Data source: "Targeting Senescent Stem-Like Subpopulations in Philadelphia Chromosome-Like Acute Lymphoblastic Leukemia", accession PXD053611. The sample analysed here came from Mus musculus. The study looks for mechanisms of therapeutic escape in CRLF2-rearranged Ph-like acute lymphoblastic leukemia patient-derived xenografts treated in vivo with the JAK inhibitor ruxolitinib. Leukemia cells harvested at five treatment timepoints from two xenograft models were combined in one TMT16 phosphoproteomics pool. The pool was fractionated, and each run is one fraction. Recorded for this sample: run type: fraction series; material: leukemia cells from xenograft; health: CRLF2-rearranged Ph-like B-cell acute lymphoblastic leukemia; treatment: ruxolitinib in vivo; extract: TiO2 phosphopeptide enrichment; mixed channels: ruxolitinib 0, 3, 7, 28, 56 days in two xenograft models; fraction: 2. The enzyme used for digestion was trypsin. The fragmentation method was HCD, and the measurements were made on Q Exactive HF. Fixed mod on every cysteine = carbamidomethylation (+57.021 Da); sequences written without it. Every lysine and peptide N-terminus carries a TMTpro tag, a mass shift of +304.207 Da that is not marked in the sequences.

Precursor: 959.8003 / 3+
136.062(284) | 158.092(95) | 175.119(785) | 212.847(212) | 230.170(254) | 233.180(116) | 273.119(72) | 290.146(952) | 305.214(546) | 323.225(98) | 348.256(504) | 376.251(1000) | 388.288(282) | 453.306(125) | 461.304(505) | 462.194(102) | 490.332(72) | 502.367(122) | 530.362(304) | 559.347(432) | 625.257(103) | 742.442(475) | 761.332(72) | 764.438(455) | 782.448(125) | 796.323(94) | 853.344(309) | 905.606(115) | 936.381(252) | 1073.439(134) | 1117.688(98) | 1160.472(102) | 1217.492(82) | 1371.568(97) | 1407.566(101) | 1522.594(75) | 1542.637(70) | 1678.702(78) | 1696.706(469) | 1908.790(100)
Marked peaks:
m/z 175.119: y_1 +R
m/z 290.146: y_2 +D
m/z 462.194: y_4 +GD
m/z 625.257: y_5 +Y
m/z 796.323: y_7 +GN
m/z 853.344: y_8 +G
m/z 376.251: b_1 +A
m/z 905.606: b_3 +PK
m/z 453.306: b_3++
m/z 1117.688: b_5 +PD
m/z 559.347: b_5++
m/z 158.092: y_1-NH3
m/z 273.119: y_2-NH3
m/z 936.381: y_9-CH4SO
m/z 1073.439: y_10-CH4SO
m/z 1160.472: y_11-CH4SO
m/z 1217.492: y_12-CH4SO
m/z 1371.568: y_14-CH4SO
m/z 1542.637: y_17-CH4SO
m/z 1696.706: y_19-CH4SO
m/z 1908.790: y_21-CH4SO
m/z 348.256: a_1
m/z 502.367: internal PK-CO
m/z 530.362: internal PK
m/z 742.442: internal PKPD
m/z 305.214: cleaved tag
First choice: APKPDGPGGGPGGSHM[Oxidation]GGNYGDDR (confidence 0.90)
Mods: oxidation on M16; Calculated monoisotopic mass: 2876.3757 Da; Cleavages seen: 9 of 23; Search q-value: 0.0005; Precursor neutral mass: 2876.379 Da